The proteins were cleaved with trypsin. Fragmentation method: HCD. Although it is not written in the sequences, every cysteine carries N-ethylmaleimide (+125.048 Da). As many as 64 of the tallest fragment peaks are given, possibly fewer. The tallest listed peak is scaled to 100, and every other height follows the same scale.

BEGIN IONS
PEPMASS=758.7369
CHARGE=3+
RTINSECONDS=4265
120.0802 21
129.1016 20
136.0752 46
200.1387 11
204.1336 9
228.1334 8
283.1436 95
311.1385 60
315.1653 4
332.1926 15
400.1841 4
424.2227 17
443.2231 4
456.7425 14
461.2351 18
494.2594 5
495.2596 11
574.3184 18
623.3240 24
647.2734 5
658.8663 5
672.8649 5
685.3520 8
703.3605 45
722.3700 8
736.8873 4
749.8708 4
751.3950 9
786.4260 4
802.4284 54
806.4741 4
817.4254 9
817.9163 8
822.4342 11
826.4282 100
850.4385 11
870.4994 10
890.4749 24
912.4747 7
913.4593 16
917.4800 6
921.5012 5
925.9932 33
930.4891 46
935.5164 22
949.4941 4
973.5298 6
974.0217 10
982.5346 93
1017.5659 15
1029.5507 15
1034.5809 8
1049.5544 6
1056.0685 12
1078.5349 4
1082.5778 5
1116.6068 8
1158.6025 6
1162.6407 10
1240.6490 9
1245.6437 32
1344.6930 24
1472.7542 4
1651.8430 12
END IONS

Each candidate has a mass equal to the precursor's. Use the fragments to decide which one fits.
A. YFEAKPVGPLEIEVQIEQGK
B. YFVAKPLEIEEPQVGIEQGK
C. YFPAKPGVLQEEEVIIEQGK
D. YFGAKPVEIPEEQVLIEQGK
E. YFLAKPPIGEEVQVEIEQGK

YFLAKPPIGEEVQVEIEQGK, option E. b and y ions that find a matching peak: 11 for A, 8 for B, 7 for C, 7 for D and 24 for E.

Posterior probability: 99%
Assignments: y2 204.1336 | y3 332.1926 | y4 461.2351 | y5 574.3184 | y6 703.3605 | y7 802.4284 | y8 930.4891 | y9 1029.5507 | y10 1158.6025 | y15 1651.8430 | y15(2+) 826.4282 | y16(2+) 890.4749 | y17(2+) 925.9932 | y18(2+) 982.5346 | y19(2+) 1056.0685 | b2 311.1385 | b3 424.2227 | b4 495.2596 | b10 1116.6068 | b11 1245.6437 | b11(2+) 623.3240 | b12(2+) 672.8649 | b13(2+) 736.8873 | b14(2+) 786.4260 | y1-H2O 129.1016 | y3-NH3 315.1653 | y4-H2O 443.2231 | y6-H2O 685.3520 | y8-H2O 912.4747 | y8-NH3 913.4593 | y8-H2O(2+) 456.7425 | y15-H2O(2+) 817.4254 | y15-NH3(2+) 817.9163 | y17-NH3(2+) 917.4800 | y18-H2O(2+) 973.5298 | y18-NH3(2+) 974.0217 | a2 283.1436 | int(AK) 200.1387 | int(VQ) 228.1334 | int(PPIGE) 494.2594 | immonium F 120.0802 | immonium Y 136.0752